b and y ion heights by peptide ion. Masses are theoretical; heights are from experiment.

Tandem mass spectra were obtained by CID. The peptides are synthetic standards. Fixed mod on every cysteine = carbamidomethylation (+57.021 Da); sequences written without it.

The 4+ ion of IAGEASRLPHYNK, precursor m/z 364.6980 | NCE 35
131.0815	1	y2++
147.1128	4	y1
185.1284	46	b2
187.7642	1	y4+++
212.6132	1	y3++
220.1151	1	y5+++
242.1499	1	b3
261.1557	1	y2
281.1426	1	y4++
329.6690	6	y5++
338.8542	2	y8+++
343.1850	3	b7++
344.8577	16	b10+++
371.1925	1	b4
386.2110	1	y6++
399.2121	1	b11+++
399.7271	13	b8++
405.5474	12	y10+++
424.5546	811	y11+++
437.2264	7	b12+++
442.2296	27	b5
448.2336	999	y12+++
448.2534	999	b9++
464.2616	2	y7++
507.7776	18	y8++
516.7829	1	b10++
529.2617	1	b6
543.2961	70	y9++
561.2780	2	y4
607.8174	32	y10++
636.3282	26	y11++
655.3360	1	b12++
658.3307	3	y5
671.8467	1	y12++
685.3628	1	b7
771.4148	1	y6
798.4468	1	b8

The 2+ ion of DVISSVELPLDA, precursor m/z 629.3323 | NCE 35
205.0819	42	y2
215.1026	33	b2
318.1660	11	y3
328.1867	95	b3
415.2187	999	y4
502.2508	38	b5
528.3028	566	y5
601.3192	334	b6
657.3454	280	y6
730.3618	542	b7
756.4138	116	y7
843.4458	907	y8
930.4778	239	y9
940.4986	20	b9
1043.5619	21	y10
1053.5826	120	b10
1142.6304	1	y11
1168.6096	29	b11

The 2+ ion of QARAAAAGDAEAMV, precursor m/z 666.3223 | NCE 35
200.1030	2	b2
249.1267	82	y2
320.1638	45	y3
349.1906	5	b8++
356.2041	24	b3
406.7041	24	b9++
427.2412	17	b4
442.2227	24	b10++
449.2065	24	y4
498.2783	117	b5
506.7440	118	b11++
520.2435	46	y5
542.2625	999	b12++
566.7744	26	y12++
569.3154	615	b6
602.2930	53	y13++
607.7828	885	b13++
635.2705	120	y6
640.3525	86	b7
692.2920	34	y7
697.3740	32	b8
763.3291	404	y8
812.4009	61	b9
834.3662	35	y9
883.4380	49	b10
905.4033	15	y10
976.4404	15	y11
1012.4807	115	b11
1083.5178	217	b12
1132.5415	4	y12
1203.5786	10	y13
1214.5582	10	b13

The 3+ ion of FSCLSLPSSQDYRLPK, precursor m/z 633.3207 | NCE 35
179.1284	1	y3++
235.1077	46	b2
244.1656	5	y2
257.1790	3	y4++
338.7107	13	y5++
357.2496	1	y3
395.1384	65	b3
396.2242	11	y6++
460.2534	1	y7++
508.2224	42	b4
513.3508	3	y4
547.2855	7	y9++
595.2545	14	b5
595.8118	287	y10++
652.3539	191	y11++
676.4141	10	y5
695.8699	927	y12++
708.3385	18	b6
752.4119	565	y13++
771.3563	3	b13++
791.4410	3	y6
805.3913	2	b7
827.8983	11	b14++
832.4272	999	y14++
875.9432	268	y15++
876.4247	268	b15++
919.4996	6	y7
979.4553	1	b9
1006.5316	3	y8
1093.5636	1	y9
1107.5139	1	b10
1190.6165	5	y10
1222.5409	2	b11
1303.7004	1	y11

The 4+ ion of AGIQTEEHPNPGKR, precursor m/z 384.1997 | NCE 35
129.0659	53	b2
152.1106	1	y2++
153.1009	1	y4+++
175.1190	16	y1
229.1477	16	y4++
242.1499	139	b3
269.1524	19	y7+++
286.1692	6	y5++
303.2139	5	y2
312.1666	102	y8+++
334.6956	141	y6++
355.1808	21	y9+++
360.2354	5	y3
370.2085	40	b4
388.8634	72	y10+++
403.2250	46	y7++
431.5496	999	y11+++
433.7038	7	b8++
457.2881	96	y4
467.7463	127	y8++
469.2443	961	y12+++
471.2562	10	b5
482.2302	296	b9++
488.2514	663	y13+++
532.2676	75	y9++
539.2516	7	b10++
571.3311	5	y5
582.7914	409	y10++
587.7780	5	b11++
600.2988	11	b6
646.8207	294	y11++
668.3839	17	y6
703.3628	1	y12++
729.3414	2	b7
805.4427	2	y7
866.4003	1	b8

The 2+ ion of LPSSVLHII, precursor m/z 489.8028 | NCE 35
211.1441	115	b2
245.1860	62	y2
298.1761	27	b3
341.2183	2	y6++
367.7134	276	b7++
382.2449	44	y3
384.7343	38	y7++
385.2082	38	b4
424.2554	462	b8++
433.2607	999	y8++
484.2766	7	b5
495.3289	30	y4
594.3973	44	y5
597.3607	26	b6
681.4294	51	y6
734.4196	208	b7
768.4614	269	y7
847.5036	32	b8
865.5142	70	y8

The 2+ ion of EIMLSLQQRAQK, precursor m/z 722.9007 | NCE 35
243.1339	161	b2
275.1714	84	y2
346.2085	83	y3
374.1744	255	b3
436.2591	75	y7++
479.7751	153	y8++
487.2585	197	b4
502.3096	314	y4
536.3171	316	y9++
550.3000	59	b9++
574.2905	156	b5
585.8186	69	b10++
601.8373	657	y10++
630.3682	985	y5
658.3794	496	y11++
687.3746	296	b6
758.4268	485	y6
815.4332	82	b7
871.5108	410	y7
943.4918	90	b8
958.5428	999	y8
1071.6270	335	y9
1099.5929	238	b9
1170.6300	332	b10
1202.6674	247	y10
1298.6885	343	b11
1315.7515	41	y11

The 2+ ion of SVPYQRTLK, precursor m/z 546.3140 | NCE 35
187.1077	11	b2
260.1969	2	y2
284.1605	1	b3
361.2445	3	y3
366.1954	3	b6++
404.7374	1	y6++
447.2238	1	b4
453.2638	999	y7++
473.2613	1	b8++
502.7980	6	y8++
517.3456	6	y4
575.2824	1	b5
645.4042	13	y5
731.3835	4	b6
808.4676	8	y6
832.4312	3	b7
905.5203	98	y7
945.5153	17	b8